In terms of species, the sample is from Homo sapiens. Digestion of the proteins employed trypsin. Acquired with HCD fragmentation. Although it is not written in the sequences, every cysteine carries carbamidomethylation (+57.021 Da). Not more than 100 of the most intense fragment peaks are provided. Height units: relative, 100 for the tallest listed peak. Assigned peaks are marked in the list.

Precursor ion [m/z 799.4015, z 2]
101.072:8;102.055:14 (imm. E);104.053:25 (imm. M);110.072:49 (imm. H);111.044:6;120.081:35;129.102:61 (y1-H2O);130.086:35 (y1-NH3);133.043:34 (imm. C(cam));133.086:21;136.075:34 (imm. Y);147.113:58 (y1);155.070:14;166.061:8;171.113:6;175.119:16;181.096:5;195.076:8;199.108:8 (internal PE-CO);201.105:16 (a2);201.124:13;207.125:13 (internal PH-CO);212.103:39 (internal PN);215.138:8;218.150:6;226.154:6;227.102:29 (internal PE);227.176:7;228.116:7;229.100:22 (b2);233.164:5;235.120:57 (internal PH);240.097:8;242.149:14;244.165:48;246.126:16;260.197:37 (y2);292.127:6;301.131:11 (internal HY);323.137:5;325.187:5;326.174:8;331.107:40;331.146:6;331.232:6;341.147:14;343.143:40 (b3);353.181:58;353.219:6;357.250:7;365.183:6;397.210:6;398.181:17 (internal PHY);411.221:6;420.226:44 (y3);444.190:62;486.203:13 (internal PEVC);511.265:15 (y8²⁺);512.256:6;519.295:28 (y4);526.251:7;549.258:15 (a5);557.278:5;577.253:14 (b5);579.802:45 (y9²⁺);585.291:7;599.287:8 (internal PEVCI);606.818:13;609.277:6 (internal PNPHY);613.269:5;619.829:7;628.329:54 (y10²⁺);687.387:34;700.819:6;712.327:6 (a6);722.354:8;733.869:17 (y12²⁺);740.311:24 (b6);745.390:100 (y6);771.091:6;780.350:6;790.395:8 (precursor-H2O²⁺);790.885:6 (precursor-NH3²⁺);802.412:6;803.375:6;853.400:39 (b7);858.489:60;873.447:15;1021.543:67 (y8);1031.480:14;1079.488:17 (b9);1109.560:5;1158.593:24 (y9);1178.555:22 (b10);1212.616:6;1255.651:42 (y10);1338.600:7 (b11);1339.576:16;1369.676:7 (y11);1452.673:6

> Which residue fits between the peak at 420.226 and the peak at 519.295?
The match is valine (V): gap 99.069, residue mass 99.068.

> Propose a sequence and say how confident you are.
MPNPHYLPEVCIK [highly likely, 90%]
Another precursor seems to contribute: LGESPELADPCVLAK, 2+, precursor 799.91. Ions: 171.113 b2; 218.150 y2; 331.232 y3; 687.387 y6; 802.412 y7; 873.447 y8